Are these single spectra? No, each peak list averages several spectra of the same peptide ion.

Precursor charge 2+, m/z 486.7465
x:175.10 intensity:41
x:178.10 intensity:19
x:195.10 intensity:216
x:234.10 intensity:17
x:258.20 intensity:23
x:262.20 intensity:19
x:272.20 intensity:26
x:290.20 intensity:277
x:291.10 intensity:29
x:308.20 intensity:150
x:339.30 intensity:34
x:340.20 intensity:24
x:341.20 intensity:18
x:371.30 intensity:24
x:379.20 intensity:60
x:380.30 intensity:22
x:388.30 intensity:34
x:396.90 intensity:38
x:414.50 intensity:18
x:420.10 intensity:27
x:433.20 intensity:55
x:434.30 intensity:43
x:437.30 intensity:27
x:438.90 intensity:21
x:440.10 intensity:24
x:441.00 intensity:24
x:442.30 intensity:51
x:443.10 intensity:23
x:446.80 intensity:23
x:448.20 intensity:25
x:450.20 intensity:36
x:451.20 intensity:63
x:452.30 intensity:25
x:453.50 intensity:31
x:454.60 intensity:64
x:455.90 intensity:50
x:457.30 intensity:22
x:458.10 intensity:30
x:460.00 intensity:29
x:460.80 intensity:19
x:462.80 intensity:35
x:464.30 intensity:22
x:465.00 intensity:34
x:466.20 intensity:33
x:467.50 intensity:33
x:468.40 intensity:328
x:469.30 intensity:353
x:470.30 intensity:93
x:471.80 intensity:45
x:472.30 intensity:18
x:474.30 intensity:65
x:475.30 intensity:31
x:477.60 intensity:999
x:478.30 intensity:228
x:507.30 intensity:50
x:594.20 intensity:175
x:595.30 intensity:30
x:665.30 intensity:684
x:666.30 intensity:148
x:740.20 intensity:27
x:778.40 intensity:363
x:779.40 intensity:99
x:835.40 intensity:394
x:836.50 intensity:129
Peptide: HGIASSGSTR
Match confidence: 99%
Modifications: none; Molecular formula: C38H65N15O15; Theoretical neutral mass: 971.4785 Da; Bond coverage: 6 of 9; Protein: RNA binding exosome specificity factor Mmi1 (mmi1, O74958); Position in protein: 241-250
Peak assignments:
m/z 175.10: y1
m/z 195.10: b2
m/z 258.20: y2-H2O
m/z 290.20: b3-H2O
m/z 308.20: b3
m/z 379.20: b4
m/z 380.30: b4 M+1
m/z 448.20: b5-H2O
m/z 477.60: prec-H2O²⁺
m/z 507.30: y5
m/z 594.20: y6
m/z 595.30: y6 M+1
m/z 665.30: y7
m/z 666.30: y7 M+1
m/z 778.40: y8
m/z 779.40: y8 M+1
m/z 835.40: y9
m/z 836.50: y9 M+1

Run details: Sample from Schizosaccharomyces pombe. The method of fragmentation was CID. Expect fragment mass errors of up to 0.5 m/z.